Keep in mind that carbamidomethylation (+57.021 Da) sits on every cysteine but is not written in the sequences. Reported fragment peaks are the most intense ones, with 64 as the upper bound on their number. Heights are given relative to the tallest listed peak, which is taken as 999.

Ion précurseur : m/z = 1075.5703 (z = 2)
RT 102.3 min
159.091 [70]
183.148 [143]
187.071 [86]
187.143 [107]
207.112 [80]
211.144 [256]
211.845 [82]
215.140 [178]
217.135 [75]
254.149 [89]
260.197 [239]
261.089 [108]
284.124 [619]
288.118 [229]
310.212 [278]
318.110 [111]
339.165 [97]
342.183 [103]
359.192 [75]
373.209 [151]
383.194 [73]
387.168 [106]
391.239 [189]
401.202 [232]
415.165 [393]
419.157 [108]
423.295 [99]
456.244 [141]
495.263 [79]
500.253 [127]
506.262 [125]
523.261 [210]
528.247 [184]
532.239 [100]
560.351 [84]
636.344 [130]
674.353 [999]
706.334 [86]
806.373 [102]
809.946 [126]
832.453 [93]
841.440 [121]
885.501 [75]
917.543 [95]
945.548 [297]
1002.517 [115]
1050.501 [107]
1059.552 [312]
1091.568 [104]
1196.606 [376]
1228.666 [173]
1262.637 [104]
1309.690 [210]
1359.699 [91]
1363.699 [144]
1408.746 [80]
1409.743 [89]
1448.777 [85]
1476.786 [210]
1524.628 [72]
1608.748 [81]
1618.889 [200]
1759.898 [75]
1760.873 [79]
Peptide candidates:
  LTGEMPLVLHGGTGIPADMIK (99%)
Molecular formula: C95H160N24O28S2
Calculated mass: 2149.1275 Da
Matched intensity: 72%
Order not fixed by the main ion series: L1-T2, G3-E4, P6-L7, G12-G14, P16-A17, I20-K21
Interpreted peaks: 674.353 is y6, 284.124 is int(PAD), 415.165 is int(GEMP), 1196.606 is y12, 1059.552 is y11, 310.212 is int(PLV), 211.144 is int(PL), 260.197 is y2, 401.202 is b4, 288.118 is int(TGE), 1309.690 is y13, 1476.786 is b15, 1618.889 is y16, 391.239 is y3, 528.247 is int(PADMI), 215.140 is b2, 373.209 is a4, 1363.699 is b14, 183.148 is int(PL-CO), 809.946 is y16^2+, 506.262 is y4, 841.440 is b8, 1002.517 is y10, 318.110 is int(GEM), 261.089 is int(EM), 419.157 is int(TGEM), 187.143 is a2, 342.183 is int(MPL), 532.239 is b5, 423.295 is int(PLVL), 254.149 is b3-H2O, 1409.743 is y14 isotope, 187.071 is int(GE), 560.351 is int(PLVLH), 1408.746 is y14, 1759.898 is b18, 383.194 is b4-H2O

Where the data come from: Experimental condition: organism: human gut metagenome; material: feces. The protease here was trypsin. For these measurements the instrument was Q Exactive HF.